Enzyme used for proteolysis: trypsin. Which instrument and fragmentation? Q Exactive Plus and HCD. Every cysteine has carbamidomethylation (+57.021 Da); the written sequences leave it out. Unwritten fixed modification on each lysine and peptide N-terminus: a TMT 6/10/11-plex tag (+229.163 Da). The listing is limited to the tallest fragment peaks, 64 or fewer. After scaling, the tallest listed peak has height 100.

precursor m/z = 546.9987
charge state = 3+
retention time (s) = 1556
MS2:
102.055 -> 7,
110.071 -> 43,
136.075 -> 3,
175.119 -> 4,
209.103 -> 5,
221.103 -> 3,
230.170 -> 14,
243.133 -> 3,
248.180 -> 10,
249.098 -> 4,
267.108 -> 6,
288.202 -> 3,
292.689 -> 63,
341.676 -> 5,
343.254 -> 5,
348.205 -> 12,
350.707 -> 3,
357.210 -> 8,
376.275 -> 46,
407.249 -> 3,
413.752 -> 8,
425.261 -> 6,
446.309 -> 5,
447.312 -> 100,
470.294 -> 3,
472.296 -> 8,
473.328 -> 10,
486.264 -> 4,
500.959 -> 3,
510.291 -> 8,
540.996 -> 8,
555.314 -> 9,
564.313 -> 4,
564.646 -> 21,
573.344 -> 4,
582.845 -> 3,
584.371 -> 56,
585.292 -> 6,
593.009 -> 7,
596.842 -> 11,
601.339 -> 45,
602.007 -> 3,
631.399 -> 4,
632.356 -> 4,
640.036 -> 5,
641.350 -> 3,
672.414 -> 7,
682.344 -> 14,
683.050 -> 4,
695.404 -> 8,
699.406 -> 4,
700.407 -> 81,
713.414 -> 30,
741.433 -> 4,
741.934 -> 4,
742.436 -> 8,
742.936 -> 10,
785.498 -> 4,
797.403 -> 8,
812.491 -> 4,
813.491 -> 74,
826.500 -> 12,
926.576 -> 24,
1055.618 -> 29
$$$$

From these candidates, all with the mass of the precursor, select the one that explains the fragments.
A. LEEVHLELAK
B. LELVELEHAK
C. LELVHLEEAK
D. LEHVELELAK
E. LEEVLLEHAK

E

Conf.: confident
Marked peaks:
y1	376.275
y2	447.312
y3	584.371
y3++	292.689
y4	713.414
y4++	357.210
y5	826.500
y5++	413.752
y6++	470.294
b1	343.254
b2	472.296
b3	601.339
b4	700.407
b5	813.491
b6	926.576
b7	1055.618
b8++	596.842
b9++	632.356
y4-H2O	695.404
y4-H2O++	348.205
a3	573.344
a4	672.414
a5	785.498
precursor-H2O+++	540.996
internal HA	209.103
internal LE	243.133
internal EH-H2O	249.098
internal EH	267.108
immonium E	102.055
immonium H	110.071
cleaved tag	230.170